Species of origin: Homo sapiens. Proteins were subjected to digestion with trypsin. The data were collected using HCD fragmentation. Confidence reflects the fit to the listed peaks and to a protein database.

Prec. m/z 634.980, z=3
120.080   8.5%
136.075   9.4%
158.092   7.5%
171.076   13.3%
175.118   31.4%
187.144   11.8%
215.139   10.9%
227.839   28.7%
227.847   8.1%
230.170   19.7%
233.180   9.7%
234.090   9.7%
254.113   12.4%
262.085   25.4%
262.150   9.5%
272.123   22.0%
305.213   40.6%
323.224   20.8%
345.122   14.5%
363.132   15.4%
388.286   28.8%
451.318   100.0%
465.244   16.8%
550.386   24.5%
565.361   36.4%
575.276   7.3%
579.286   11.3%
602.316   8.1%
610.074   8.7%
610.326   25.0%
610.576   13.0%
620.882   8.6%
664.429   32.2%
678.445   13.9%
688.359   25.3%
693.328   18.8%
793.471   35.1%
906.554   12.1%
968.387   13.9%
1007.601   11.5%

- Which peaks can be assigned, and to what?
  y1 (451.318), y2 (565.361), y3 (678.445), b1 (465.244), b2 (579.286), b3 (693.328), b5 (968.387), cleaved tag (305.213)

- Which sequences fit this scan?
  [TMTpro]-C[Carbamidomethyl]NNC[Carbamidomethyl]DQELNK[TMTpro]
ID confidence: 99%

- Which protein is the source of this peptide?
  Nucleolar protein 11 (NOL11, Q9H8H0), residues 557 to 566.

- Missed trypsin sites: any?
  Zero missed sites.

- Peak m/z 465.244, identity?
  Ion b1 is the peak at m/z 465.244: the first residue (C), charge 1+.